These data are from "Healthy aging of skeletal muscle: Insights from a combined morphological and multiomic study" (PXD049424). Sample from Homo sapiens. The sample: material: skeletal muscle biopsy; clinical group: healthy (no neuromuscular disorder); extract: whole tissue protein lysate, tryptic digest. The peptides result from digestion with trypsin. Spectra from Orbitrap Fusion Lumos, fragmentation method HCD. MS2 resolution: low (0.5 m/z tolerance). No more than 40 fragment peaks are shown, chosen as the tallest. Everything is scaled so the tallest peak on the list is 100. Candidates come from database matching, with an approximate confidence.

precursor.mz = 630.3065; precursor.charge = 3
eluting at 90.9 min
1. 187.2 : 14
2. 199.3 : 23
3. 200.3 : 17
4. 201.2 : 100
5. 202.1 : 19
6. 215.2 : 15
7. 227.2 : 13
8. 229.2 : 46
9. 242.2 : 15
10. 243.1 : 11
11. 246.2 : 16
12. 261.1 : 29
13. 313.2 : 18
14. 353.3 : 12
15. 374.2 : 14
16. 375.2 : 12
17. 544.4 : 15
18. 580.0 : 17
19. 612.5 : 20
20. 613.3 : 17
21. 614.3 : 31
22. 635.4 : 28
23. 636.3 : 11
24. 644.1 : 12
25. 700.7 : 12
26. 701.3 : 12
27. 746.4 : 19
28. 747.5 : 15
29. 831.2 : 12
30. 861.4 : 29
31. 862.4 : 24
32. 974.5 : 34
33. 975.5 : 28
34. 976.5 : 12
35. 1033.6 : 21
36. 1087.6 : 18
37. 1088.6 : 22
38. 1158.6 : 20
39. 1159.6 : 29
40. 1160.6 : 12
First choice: DLMELQ(deam)ALIDSHFEAR
Reliability: fairly confident
PTMs: deamidation on Q6
Formula: C82H129N21O28S
Calculated mass: 1887.9037 Da
Precursor mass error: -3.2 ppm
Intensity explained: 45%
Protein's organism: Homo sapiens
Measured neutral mass: 1887.898 Da
Marked peaks: 201.2 (a2); 229.2 (b2); 246.2 (y2); 375.2 (y3); 544.4 (y9++); 580.0 (y10++); 635.4 (y11-H2O++); 701.3 (y12++); 746.4 (y6); 831.2 (y14++); 861.4 (y7); 974.5 (y8); 1087.6 (y9); 1158.6 (y10)